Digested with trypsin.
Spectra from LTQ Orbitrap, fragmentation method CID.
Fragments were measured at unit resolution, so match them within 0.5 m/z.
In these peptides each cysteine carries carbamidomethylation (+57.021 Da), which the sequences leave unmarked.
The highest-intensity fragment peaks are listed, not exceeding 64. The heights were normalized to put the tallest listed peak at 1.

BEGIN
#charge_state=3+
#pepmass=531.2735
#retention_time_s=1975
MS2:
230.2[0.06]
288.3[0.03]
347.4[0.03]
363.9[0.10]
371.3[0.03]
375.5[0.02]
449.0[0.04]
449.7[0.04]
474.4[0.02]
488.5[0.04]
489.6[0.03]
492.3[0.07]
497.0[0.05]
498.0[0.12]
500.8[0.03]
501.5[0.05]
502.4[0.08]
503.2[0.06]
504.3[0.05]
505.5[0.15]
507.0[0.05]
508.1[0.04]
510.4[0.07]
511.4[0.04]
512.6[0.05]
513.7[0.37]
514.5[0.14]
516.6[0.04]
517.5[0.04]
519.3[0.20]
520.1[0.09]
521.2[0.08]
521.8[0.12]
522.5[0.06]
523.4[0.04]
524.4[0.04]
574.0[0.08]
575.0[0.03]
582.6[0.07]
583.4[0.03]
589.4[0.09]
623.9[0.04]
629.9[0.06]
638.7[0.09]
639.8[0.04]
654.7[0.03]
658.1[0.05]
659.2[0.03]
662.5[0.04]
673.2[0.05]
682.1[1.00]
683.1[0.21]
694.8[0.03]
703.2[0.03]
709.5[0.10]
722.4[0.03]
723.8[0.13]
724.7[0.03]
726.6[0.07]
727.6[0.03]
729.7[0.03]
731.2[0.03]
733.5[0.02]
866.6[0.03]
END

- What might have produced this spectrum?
  TQSEHLAVHLEAEK
Probability correct: 99%

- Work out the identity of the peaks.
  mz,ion
230.2,b2
347.4,y3
363.9,y6++
498.0,y13+++
505.5,y9++
574.0,y10++
583.4,b5
589.4,y5
638.7,y11++
682.1,y12++
709.5,y6-NH3
723.8,b13++
866.6,b8

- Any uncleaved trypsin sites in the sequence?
  No missed cleavages.

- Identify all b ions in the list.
  b2, b5, b8 and b13.